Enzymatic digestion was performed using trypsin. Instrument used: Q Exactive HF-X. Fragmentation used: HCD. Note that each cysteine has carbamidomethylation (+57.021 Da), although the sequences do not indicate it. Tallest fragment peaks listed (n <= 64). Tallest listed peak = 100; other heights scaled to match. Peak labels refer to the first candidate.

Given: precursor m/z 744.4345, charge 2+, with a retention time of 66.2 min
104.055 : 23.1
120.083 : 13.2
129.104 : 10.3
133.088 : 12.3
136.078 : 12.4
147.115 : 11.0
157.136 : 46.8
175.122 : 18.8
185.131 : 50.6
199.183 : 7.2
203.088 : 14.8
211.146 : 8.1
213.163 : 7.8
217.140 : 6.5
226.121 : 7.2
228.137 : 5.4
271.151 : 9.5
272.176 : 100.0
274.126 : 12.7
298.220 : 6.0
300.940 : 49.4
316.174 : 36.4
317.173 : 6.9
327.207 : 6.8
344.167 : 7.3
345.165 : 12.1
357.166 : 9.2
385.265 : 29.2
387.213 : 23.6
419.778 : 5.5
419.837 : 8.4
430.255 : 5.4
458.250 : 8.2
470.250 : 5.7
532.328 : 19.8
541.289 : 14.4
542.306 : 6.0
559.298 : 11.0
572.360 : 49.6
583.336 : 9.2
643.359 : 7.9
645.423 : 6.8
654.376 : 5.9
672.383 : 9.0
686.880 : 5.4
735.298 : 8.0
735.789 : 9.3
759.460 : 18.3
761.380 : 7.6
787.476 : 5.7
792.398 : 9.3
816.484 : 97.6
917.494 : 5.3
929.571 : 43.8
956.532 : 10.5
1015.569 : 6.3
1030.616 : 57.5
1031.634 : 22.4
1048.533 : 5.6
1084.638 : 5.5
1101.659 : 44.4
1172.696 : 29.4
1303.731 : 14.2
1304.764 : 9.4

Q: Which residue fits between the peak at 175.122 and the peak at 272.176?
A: Gap 97.054: proline (P), residue mass 97.053.

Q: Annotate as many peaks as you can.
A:
175.122  y1 +R
272.176  y2 +P
385.265  y3 +I
532.328  y4 +F
645.423  y5 +L
759.460  y6 +N
816.484  y7 +G
929.571  y8 +L
1030.616  y9 +T
1101.659  y10 +A
1172.696  y11 +A
1303.731  y12 +M
185.131  b2 +AI
316.174  b3 +M
387.213  b4 +A
458.250  b5 +A
559.298  b6 +T
672.383  b7 +L
956.532  b10 +GNL
1084.638  y10-NH3
643.359  y12-H2O++
541.289  b6-H2O
654.376  b7-H2O
157.136  a2
430.255  a5
203.088  MA internal
211.146  IP internal
228.137  NL internal
274.126  MAA internal
104.055  imm(M)
120.083  imm(F)

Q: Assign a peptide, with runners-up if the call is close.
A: AIMAATLGNLFIPR
Confidence: high
Other possibilities: -

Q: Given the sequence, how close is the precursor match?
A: The computed m/z is 744.4238; the error is therefore +14.4 ppm.

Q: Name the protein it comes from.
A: Ornithine carbamoyltransferase (argF, A0AAW8R9Z6, Carnobacterium divergens), residues 324 to 337 (shared; other genes: 1).

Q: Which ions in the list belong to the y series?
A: y1, y2, y3, y4, y5, y6, y7, y8, y9, y10, y11 and y12.

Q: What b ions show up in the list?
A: b2, b3, b4, b5, b6, b7 and b10.